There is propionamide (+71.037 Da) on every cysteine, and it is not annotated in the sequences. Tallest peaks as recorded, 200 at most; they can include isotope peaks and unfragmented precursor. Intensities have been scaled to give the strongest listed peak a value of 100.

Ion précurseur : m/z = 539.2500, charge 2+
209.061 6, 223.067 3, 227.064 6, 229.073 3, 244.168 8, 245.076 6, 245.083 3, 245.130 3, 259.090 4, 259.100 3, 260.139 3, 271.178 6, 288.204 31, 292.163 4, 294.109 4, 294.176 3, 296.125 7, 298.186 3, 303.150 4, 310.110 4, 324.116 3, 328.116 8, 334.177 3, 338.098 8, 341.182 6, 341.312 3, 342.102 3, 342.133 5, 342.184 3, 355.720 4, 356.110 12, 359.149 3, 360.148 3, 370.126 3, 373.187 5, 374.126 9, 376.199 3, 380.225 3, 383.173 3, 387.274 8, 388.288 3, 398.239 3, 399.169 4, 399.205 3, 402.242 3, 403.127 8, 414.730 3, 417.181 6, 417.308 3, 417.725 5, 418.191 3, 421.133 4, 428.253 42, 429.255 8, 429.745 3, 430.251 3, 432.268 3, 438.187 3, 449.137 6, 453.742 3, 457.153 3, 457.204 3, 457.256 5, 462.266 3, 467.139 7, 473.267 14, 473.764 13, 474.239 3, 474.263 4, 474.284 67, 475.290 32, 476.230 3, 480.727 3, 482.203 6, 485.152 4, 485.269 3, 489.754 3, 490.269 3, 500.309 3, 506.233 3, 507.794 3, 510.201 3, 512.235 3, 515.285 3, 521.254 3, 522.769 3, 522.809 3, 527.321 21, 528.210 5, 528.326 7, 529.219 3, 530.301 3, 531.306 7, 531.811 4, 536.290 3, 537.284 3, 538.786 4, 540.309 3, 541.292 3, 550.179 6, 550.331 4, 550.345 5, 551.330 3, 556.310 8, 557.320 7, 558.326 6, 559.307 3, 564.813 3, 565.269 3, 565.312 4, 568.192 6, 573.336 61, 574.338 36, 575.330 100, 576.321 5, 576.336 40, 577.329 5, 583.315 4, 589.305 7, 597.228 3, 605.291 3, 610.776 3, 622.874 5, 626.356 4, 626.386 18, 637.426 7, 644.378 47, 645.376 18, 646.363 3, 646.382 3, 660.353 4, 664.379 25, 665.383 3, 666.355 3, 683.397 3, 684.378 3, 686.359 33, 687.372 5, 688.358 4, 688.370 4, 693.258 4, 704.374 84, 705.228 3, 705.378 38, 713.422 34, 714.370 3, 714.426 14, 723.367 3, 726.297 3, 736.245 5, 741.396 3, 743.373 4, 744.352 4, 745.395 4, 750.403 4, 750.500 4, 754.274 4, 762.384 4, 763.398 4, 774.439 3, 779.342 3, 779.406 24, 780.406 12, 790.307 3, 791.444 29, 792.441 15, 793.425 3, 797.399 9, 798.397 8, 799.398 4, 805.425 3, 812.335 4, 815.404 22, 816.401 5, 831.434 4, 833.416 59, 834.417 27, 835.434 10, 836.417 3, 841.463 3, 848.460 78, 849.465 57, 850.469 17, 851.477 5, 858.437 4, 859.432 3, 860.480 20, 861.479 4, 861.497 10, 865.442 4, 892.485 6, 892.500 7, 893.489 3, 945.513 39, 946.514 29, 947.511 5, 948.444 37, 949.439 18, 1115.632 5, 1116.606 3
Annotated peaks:
* 227.064 = b2-H2O
* 245.076 = b2
* 271.178 = y2-NH3
* 288.204 = y2
* 356.110 = b3-H2O
* 399.169 = ETW-H2O internal
* 417.181 = ETW internal
* 457.256 = y3-NH3
* 474.284 = y3
* 475.290 = y3 isotope
* 485.152 = b4-H2O
* 557.320 = y4-H2O
* 575.330 = y4
* 576.336 = y4 isotope
* 686.359 = y5-H2O
* 704.374 = y5
* 705.378 = y5 isotope
* 815.404 = y6-H2O
* 816.401 = y6-H2O isotope
* 833.416 = y6
* 834.417 = y6 isotope
* 948.444 = y7
* 949.439 = y7 isotope
Interpretation: EDEETWIR
ID confidence: very high
Runners-up: none found
Modified residues: none; Matched intensity: 33%; Backbone bonds with an ion: 6 of 7; Protein match: Spectrin alpha chain, non-erythrocytic 1 (SPTAN1, Q13813); Protein positions: 794-801; Organism: Homo sapiens; Neutral mass: 1076.485 Da; Peptide ends: one end was not made by the enzyme

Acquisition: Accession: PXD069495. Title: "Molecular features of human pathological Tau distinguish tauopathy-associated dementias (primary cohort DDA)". In terms of species, the sample is from Homo sapiens. Sample conditions: material: cerebral cortex; clinical group: Alzheimer disease; extract: sarkosyl-insoluble fraction. Protein digestion was performed with trypsin. Recorded on timsTOF Pro.